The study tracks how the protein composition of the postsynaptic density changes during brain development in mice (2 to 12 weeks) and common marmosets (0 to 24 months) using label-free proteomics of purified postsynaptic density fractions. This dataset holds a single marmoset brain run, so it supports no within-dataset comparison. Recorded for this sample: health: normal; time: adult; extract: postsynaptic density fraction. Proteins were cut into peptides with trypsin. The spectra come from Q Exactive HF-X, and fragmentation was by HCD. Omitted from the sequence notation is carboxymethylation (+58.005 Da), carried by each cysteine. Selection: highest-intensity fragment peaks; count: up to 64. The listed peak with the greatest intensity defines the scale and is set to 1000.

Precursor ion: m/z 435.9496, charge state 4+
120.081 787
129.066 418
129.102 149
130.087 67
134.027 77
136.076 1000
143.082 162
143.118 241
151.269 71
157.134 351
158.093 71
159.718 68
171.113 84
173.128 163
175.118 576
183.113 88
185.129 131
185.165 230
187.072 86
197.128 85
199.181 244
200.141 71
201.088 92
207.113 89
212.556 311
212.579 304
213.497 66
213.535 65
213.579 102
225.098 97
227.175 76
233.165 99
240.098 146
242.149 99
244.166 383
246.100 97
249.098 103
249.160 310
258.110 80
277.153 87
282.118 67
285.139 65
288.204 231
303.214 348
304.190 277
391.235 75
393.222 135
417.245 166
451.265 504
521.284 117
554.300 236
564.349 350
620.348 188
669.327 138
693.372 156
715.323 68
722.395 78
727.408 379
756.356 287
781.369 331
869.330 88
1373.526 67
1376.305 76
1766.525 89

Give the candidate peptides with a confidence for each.
1. EQQHFLQDCHELR (confidence 0.99)

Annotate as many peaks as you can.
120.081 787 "imm. F"
129.066 418 "unassigned"
129.102 149 "unassigned"
130.087 67 "unassigned"
134.027 77 "unassigned"
136.076 1000 "unassigned"
143.082 162 "unassigned"
143.118 241 "unassigned"
151.269 71 "unassigned"
157.134 351 "unassigned"
158.093 71 "y1-NH3"
159.718 68 "unassigned"
171.113 84 "unassigned"
173.128 163 "unassigned"
175.118 576 "y1"
183.113 88 "unassigned"
185.129 131 "unassigned"
185.165 230 "unassigned"
187.072 86 "unassigned"
197.128 85 "unassigned"
199.181 244 "unassigned"
200.141 71 "unassigned"
201.088 92 "unassigned"
207.113 89 "unassigned"
212.556 311 "unassigned"
212.579 304 "unassigned"
213.497 66 "unassigned"
213.535 65 "unassigned"
213.579 102 "unassigned"
225.098 97 "unassigned"
227.175 76 "unassigned"
233.165 99 "unassigned"
240.098 146 "b2-H2O"
242.149 99 "unassigned"
244.166 383 "unassigned"
246.100 97 "unassigned"
249.098 103 "unassigned"
249.160 310 "unassigned"
258.110 80 "b2"
277.153 87 "unassigned"
282.118 67 "unassigned"
285.139 65 "unassigned"
288.204 231 "y2"
303.214 348 "unassigned"
304.190 277 "unassigned"
391.235 75 "unassigned"
393.222 135 "unassigned"
417.245 166 "y3"
451.265 504 "unassigned"
521.284 117 "unassigned"
554.300 236 "y4"
564.349 350 "unassigned"
620.348 188 "unassigned"
669.327 138 "unassigned"
693.372 156 "unassigned"
715.323 68 "y5"
722.395 78 "unassigned"
727.408 379 "unassigned"
756.356 287 "unassigned"
781.369 331 "unassigned"
869.330 88 "unassigned"
1373.526 67 "unassigned"
1376.305 76 "unassigned"
1766.525 89 "unassigned"

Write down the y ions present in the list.
y1, y2, y3, y4 and y5.

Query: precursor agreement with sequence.
The error is +0.4 ppm, given a calculated m/z of 435.9494.

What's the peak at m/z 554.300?
m/z 554.300 is labelled y4, which refers to the last 4 residues (HELR), charge 1+.

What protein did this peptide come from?
Spectrin beta chain (SPTBN2, A0A8I3WMR6, Callithrix jacchus), residues 1286 to 1298.